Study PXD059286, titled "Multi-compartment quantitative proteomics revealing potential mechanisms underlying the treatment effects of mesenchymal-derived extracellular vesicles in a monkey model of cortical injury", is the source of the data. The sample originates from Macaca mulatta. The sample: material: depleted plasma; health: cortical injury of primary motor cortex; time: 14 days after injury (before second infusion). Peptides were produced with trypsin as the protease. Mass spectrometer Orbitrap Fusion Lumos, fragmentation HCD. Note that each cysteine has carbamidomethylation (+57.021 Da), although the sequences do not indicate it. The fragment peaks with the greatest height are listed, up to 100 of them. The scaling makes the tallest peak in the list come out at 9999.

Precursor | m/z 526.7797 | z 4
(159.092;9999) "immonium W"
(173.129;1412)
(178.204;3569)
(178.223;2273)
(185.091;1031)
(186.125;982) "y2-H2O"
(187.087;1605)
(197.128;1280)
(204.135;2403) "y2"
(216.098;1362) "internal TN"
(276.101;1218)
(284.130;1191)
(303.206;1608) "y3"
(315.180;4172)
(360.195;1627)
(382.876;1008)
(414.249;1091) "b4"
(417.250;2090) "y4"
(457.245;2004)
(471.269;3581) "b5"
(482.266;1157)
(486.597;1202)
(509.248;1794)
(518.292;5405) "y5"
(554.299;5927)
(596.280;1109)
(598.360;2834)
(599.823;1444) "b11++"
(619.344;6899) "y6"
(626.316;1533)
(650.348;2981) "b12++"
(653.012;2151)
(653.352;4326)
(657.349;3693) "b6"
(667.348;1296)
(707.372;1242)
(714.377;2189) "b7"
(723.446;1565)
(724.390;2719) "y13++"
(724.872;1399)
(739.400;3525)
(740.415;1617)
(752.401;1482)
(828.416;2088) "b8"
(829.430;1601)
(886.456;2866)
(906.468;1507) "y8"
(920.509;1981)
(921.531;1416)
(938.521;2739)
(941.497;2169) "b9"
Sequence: GRVTGWGNLKETWTTNVGK 99%
Modified residues: none; Calculated mass: 2103.0861 Da; Mass error: +1.7 ppm; Intensity explained: 45%; Backbone bonds with an ion: 13 of 18; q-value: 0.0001; Precursor neutral mass: 2103.090 Da